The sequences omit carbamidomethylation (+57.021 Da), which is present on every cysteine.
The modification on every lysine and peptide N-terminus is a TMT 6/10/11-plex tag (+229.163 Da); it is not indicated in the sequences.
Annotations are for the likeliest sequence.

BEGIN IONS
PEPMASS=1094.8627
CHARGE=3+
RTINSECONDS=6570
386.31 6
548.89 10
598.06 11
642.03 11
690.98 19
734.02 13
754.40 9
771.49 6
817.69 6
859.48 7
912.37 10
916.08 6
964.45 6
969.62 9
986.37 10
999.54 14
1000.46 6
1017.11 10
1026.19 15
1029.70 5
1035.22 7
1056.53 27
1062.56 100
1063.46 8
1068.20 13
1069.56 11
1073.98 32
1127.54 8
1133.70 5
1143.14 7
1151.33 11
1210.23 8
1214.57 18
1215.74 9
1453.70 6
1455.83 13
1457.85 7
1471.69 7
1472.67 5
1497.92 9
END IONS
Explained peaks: 754.40: y6 | 912.37: y8 +SA | 999.54: y9 +S | 1127.54: y10 +Q | 1214.57: y11 +S | 1471.69: y14 +GSL | 1151.33: y22(2+) | 598.06: b6(2+) | 690.98: b8(2+) +AD | 1035.22: b15(2+) | 1455.83: b23(2+) | 1453.70: y14-H2O | 771.49: b3-H3PO4 | 386.31: b3-H3PO4(2+) | 964.45: b4-H2O | 548.89: b6-H3PO4(2+) | 642.03: b8-H3PO4(2+) | 734.02: b10-H3PO4(2+) | 969.62: b14-H2O(2+) | 986.37: b15-H3PO4(2+) | 1026.19: b15-H2O(2+) | 1029.70: b16-H3PO4(2+) | 1069.56: b16-H2O(2+) | 1133.70: b17-H2O(2+) | 1062.56: parent-H3PO4(3+) | 1215.74: y11 M+1 | 1472.67: y14 M+1
Top candidate: KDS[Phospho]LPDADLASCGSLSQSSASFFTPR, 0.85
Modifications: phosphorylation on S3 | Precursor mass error: -0.6 ppm | Source protein: Pleckstrin homology-like domain family B member 2 (PHLDB2, Q86SQ0) | Residues: 511-536 | Protein's organism: Homo sapiens | Neutral mass: 3281.566 Da | Order not fixed by the main ion series: K1-L4, P5-D6, A7-D8, L9-C12, G13-L15, S19-A20, S21-F23, T24-R26

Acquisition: The sample analysed here came from Homo sapiens. Sample details: fraction: 2. The protein sample was treated with trypsin for digestion. Mass spectrometer Orbitrap Fusion Lumos, fragmentation CID. Expect fragment mass errors of up to 0.5 m/z.